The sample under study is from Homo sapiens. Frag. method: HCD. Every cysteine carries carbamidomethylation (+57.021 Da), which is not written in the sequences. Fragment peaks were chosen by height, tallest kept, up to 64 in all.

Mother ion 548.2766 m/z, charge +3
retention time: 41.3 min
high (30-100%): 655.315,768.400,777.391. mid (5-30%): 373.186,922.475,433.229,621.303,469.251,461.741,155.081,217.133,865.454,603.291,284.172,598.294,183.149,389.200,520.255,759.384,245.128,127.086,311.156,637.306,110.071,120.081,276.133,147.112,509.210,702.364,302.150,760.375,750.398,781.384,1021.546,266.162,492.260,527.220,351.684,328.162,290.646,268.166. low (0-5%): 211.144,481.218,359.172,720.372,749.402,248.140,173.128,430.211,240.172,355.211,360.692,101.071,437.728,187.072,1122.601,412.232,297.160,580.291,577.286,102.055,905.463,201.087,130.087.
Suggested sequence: PFQFTVGPLGEGGAHK as its M+1 isotope - strong, 90%
Explained intensity: 85% | Backbone bonds with an ion: 14 of 15 | Precursor neutral mass: 1641.808 Da (M+1 peak)
What each peak is: 101.071 imm. Q, 102.055 imm. E, 110.071 imm. H, 120.081 imm. F, 127.086 internal GP-CO, 130.087 y1-NH3, 147.112 y1, 155.081 internal GP, 183.149 internal PL-CO, 187.072 internal GE, 211.144 internal PL, 217.133 a2, 245.128 b2, 248.140 internal FQ-CO, 266.162 y2-H2O, 268.166 internal GPL, 276.133 internal FQ, 284.172 y2, 290.646 y6-H2O++, 328.162 y7++, 355.211 y3, 373.186 b3, 412.232 y4, 433.229 y9++, 461.741 y10++, 469.251 y5, 492.260 a4, 520.255 b4, 598.294 y6, 603.291 b5-H2O, 621.303 b5, 637.306 y7-H2O, 655.315 y7, 702.364 b6-H2O, 720.372 b6, 749.402 a7, 750.398 a7 13C, 759.384 b7-H2O, 768.400 y8, 777.391 b7, 865.454 y9, 922.475 y10, 1021.546 y11